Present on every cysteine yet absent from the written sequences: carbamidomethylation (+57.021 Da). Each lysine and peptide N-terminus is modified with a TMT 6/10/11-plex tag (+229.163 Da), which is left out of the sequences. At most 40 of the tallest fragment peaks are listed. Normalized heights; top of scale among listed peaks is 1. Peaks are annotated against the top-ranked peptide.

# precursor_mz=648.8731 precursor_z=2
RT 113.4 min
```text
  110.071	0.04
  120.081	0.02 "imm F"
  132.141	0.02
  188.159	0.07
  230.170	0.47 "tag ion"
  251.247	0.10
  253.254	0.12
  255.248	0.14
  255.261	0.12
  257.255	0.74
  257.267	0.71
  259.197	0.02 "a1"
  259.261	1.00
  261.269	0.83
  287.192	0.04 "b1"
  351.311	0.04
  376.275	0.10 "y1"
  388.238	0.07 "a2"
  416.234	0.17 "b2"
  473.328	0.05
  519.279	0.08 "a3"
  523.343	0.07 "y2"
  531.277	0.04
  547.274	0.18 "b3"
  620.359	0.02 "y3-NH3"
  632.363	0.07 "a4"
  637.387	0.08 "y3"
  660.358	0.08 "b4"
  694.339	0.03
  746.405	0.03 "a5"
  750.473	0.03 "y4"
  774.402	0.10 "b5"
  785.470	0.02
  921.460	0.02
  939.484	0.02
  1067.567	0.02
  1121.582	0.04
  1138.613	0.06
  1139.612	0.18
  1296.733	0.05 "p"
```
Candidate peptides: {"GEMLNFK": 0.99}
Chemical formula: C53[13C]8H99N11[15N]2O15S
Calculated monoisotopic mass: 1295.7313 Da
Precursor mass error: +0.2 ppm

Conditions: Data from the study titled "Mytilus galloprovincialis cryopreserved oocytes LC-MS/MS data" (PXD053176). Species of origin: Mytilus galloprovincialis. Sample details: material: oocytes; multiplexed conditions: seawater control, DMSO 1.5 M, ethylene glycol 1.5 M, each cryoprotectant with flash freezing or monitored slow freezing; fraction: 5. The digesting enzyme was trypsin. Spectra from LTQ Orbitrap Elite.